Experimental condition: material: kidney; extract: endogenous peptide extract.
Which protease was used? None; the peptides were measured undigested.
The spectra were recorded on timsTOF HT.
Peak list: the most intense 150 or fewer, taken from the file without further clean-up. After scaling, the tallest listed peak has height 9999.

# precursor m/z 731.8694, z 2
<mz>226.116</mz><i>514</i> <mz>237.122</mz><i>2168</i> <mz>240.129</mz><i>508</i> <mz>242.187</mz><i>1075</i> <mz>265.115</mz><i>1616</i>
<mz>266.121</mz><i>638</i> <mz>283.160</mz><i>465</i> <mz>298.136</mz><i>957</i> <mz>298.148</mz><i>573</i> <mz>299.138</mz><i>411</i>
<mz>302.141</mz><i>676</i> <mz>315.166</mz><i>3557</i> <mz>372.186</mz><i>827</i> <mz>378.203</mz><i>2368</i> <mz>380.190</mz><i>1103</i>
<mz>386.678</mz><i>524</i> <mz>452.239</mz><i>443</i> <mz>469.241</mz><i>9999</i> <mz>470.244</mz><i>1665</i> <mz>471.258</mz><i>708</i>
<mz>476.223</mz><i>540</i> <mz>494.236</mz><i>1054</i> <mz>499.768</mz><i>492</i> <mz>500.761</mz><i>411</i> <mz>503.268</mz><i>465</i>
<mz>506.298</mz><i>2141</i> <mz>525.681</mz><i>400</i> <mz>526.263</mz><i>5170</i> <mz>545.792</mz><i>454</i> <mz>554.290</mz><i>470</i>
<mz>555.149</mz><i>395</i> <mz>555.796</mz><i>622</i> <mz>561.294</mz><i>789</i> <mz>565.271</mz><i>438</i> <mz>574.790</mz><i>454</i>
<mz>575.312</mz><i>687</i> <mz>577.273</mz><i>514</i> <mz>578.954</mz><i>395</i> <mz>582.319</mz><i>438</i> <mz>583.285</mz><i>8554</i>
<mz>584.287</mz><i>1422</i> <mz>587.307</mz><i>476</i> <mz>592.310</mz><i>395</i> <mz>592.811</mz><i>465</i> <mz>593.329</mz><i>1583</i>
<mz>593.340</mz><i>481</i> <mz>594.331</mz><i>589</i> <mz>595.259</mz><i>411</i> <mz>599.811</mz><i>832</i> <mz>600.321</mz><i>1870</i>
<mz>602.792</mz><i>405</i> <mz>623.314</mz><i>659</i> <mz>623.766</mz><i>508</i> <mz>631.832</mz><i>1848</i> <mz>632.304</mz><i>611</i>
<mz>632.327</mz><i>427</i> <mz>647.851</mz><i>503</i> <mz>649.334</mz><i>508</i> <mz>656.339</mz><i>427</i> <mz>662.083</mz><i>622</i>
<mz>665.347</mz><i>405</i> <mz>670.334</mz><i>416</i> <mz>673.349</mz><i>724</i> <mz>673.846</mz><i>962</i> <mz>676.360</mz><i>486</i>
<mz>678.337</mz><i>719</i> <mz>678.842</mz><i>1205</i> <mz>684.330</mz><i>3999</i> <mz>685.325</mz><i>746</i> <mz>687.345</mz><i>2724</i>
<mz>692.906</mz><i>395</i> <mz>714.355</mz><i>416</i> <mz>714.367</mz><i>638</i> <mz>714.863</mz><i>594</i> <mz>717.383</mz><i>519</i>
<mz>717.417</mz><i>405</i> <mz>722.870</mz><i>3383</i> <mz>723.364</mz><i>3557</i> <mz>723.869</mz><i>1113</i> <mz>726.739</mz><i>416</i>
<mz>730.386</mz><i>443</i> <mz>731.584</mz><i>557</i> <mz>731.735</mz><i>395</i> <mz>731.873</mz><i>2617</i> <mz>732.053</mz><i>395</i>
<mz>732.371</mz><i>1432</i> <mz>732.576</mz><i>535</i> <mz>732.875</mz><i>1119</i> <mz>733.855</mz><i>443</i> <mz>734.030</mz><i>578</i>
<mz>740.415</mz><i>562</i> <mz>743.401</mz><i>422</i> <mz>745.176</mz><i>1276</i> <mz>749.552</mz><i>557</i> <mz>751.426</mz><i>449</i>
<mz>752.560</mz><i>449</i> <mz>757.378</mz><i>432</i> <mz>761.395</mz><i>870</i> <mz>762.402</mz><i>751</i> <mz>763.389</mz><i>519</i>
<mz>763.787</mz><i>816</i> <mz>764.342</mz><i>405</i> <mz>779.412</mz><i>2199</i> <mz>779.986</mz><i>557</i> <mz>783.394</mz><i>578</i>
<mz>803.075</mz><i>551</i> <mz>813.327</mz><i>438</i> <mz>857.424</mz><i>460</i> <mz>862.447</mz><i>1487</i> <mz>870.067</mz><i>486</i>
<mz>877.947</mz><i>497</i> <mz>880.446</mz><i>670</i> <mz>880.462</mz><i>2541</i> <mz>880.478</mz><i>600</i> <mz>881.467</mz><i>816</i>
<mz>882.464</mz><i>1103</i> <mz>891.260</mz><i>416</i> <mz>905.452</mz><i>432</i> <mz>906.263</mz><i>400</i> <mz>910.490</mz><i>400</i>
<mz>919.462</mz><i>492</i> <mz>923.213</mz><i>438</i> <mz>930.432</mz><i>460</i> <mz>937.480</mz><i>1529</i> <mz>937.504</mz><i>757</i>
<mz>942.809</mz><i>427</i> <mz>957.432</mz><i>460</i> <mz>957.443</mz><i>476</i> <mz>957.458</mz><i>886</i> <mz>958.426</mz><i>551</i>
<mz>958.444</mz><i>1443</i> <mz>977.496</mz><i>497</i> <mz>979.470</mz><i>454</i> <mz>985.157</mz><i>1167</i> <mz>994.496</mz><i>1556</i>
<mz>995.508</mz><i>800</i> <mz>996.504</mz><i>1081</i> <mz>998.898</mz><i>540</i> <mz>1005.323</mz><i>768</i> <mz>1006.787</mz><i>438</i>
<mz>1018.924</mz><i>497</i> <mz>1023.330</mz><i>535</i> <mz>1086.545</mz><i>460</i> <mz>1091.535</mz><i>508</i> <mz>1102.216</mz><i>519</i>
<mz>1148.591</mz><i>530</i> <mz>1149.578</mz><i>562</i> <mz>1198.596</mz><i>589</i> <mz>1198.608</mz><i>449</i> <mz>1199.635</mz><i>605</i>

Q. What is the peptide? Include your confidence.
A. {"TYLKSWTGGPGPQA": "99%"}

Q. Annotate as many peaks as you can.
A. y3 +PQA (315.166) | y4 +G (372.186) | y5 +P (469.241) | y6 +G (526.263) | y7 +G (583.285) | y8 +T (684.330) | y10 +SW (957.443) | y12 +LK (1198.608) | y12^2+ (599.811) | b2 +TY (265.115) | b3 +L (378.203) | b4 +K (506.298) | b5 +S (593.329) | b6 +W (779.412) | b7 +T (880.462) | b8 +G (937.480) | b9 +G (994.496) | b11^2+ +PG (574.790) | b12^2+ +P (623.314) | b13^2+ +Q (687.345) | y3-NH3 (298.136) | b5-H2O (575.312) | b6-H2O (761.395) | b7-H2O (862.447) | b8-H2O (919.462) | b13-H2O^2+ (678.337) | b13-NH3^2+ (678.842) | a2 (237.122) | prec-H2O^2+ (722.870) | prec-NH3^2+ (723.364) | prec^2+ (731.873) | int(LK) (242.187) | int(PGPQ) (380.190) | b2 isotope (266.121) | y3-NH3 isotope (299.138) | y5 isotope (470.244) | y7 isotope (584.287) | b5 isotope (594.331) | prec-NH3^2+ isotope (723.869) | prec^2+ isotope (732.371) | prec^2+ 2nd isotope (732.875) | b6-H2O isotope (762.402) | b7 isotope (881.467) | b9 isotope (995.508)

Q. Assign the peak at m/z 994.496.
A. The signal at m/z 994.496 corresponds to b9, namely the first 9 residues (TYLKSWTGG), charge 1+.

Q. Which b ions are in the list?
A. b2, b3, b4, b5, b6, b7, b8, b9, b11, b12 and b13.

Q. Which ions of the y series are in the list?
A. y3, y4, y5, y6, y7, y8, y10 and y12.

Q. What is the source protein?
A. Gene model 561, (NCBI) (Smim26, Q3V460), residues 94 to 107.